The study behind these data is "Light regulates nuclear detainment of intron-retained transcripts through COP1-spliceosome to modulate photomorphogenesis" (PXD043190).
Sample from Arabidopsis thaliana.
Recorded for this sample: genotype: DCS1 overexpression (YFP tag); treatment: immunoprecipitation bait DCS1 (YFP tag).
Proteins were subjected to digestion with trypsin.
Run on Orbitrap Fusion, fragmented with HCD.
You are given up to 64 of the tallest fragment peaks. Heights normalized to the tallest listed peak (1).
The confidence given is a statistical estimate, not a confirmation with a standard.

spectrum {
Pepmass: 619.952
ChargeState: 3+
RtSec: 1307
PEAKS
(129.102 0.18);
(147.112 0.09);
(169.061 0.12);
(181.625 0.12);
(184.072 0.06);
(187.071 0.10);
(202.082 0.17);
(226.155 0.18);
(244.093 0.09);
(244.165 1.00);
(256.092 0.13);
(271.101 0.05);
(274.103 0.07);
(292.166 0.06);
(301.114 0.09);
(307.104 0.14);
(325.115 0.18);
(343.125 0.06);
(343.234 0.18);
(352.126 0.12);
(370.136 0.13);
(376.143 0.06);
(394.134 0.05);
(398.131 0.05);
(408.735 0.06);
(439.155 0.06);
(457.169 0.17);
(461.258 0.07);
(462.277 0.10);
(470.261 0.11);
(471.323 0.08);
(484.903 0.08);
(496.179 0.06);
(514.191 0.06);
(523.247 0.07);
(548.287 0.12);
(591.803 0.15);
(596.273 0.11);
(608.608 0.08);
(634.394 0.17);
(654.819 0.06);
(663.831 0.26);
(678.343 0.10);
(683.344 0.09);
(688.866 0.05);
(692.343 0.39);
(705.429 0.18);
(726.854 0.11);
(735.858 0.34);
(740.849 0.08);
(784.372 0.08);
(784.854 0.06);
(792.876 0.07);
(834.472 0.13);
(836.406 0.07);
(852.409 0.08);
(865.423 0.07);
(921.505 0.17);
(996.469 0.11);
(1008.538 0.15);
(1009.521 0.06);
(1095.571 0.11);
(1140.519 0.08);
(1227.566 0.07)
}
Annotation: {"y_1": 147.112, "y_2": 244.165, "y_3": 343.234, "y_4": 471.323, "y_5": 634.394, "y_6": 705.429, "y_7": 834.472, "y_8": 921.505, "y_8 2+": 461.258, "y_9": 1008.538, "y_10": 1095.571, "y_10 2+": 548.287, "y_11 2+": 591.803, "y_13 2+": 663.831, "y_14 2+": 692.343, "y_15 2+": 735.858, "y_16 2+": 792.876, "b_2": 187.071, "b_3": 274.103, "y_1-H2O": 129.102, "y_2-H2O": 226.155, "y_7-H2O 2+": 408.735, "y_13-H2O 2+": 654.819, "y_14-H2O 2+": 683.344, "y_15-H2O 2+": 726.854, "y_16-NH3 2+": 784.372, "b_2-H2O": 169.061, "b_3-H2O": 256.092, "b_4-H2O": 370.136, "b_5-H2O": 457.169, "b_6-H2O": 514.191, "internal SN-H2O": 184.072, "internal SN": 202.082, "internal YK": 292.166}
Candidate sequences: {"EGSNSGSGSSSSEAYKVPK": "firm, 99%"}
PTMs: none
Elemental formula: C75H120N22O33
Calculated mass: 1856.8388 Da
Explained intensity: 68%
Backbone bonds with an ion: 16 of 18
Specificity: one end was not made by the enzyme
Order taken from the database: E1-G2, S7-G8